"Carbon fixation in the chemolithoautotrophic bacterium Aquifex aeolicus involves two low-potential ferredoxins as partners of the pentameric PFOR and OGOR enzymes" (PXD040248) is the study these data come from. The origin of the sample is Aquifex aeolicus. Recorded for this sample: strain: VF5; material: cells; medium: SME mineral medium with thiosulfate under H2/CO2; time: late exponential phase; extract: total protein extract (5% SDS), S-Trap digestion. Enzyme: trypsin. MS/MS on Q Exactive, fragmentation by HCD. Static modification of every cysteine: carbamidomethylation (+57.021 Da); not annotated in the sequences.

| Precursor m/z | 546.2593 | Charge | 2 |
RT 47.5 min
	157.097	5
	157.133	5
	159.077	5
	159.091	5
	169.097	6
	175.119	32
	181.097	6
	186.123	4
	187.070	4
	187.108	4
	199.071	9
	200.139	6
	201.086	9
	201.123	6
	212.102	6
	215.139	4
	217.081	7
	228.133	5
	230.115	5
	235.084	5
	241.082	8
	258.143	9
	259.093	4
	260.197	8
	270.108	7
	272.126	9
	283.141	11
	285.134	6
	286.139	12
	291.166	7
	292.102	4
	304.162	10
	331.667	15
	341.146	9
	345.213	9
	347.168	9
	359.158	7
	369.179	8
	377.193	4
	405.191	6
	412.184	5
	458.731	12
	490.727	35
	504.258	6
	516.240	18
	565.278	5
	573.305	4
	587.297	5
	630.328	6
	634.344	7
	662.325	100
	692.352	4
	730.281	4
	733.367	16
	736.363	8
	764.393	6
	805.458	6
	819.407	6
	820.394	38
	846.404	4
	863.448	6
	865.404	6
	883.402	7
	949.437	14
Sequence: AAESAPAFGDR
Posterior probability: 99%
Molecular formula: C46H70N14O17 | Monoisotopic mass: 1090.5043 Da | Error: -0.3 ppm | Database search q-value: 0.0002 | Protein match: Delta-aminolevulinic acid dehydratase (hemB, O67876) | Protein positions: 210-220 | Taxon: Aquifex aeolicus | Neutral mass: 1090.504 Da | Termini: one end was not made by the enzyme
Interpreted peaks:
662.33 y6
820.39 y8
175.12 y1
733.37 y7
331.67 y6++
949.44 y9
283.14 y5++
199.07 internal ES-H2O
347.17 y3
341.15 b4-H2O
201.09 internal AE
272.13 b3
217.08 internal ES
359.16 b4
169.10 internal AP
565.28 y5
159.08 internal SA
412.18 b5-H2O